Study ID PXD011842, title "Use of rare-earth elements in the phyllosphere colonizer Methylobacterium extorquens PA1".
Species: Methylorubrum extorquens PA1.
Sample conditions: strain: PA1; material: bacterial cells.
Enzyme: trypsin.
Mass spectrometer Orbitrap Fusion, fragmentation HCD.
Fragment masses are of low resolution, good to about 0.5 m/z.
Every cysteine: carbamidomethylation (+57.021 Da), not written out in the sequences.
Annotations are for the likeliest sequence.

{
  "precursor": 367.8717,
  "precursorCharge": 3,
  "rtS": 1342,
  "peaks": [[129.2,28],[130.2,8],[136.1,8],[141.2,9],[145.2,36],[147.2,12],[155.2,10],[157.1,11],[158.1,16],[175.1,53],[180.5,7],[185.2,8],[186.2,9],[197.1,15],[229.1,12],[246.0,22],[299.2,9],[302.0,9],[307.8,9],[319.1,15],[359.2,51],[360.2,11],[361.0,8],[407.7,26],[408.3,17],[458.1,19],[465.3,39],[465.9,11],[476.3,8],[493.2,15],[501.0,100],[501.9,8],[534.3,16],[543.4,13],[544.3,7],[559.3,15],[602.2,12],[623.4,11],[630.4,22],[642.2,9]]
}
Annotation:
ion	m/z
y1+ +R	175.1
y2+ +A	246.0
y3+ +L	359.2
y3++	180.5
y5+ +AL	543.4
y7++ +RD	407.7
y8++ +D	465.3
y9++ +A	501.0
b5+	559.3
b6+ +A	630.4
y1-H2O+	157.1
y1-NH3+	158.1
y2-NH3+	229.1
a2+	145.2
y3+ 13C	360.2
Suggested sequence: TADRDALLAR (confidence 99%)
PTMs: none
Molecular formula: C45H80N16O16
Error: -0.5 ppm
Bond coverage: 8 of 9
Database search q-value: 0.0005
Measured neutral mass: 1100.593 Da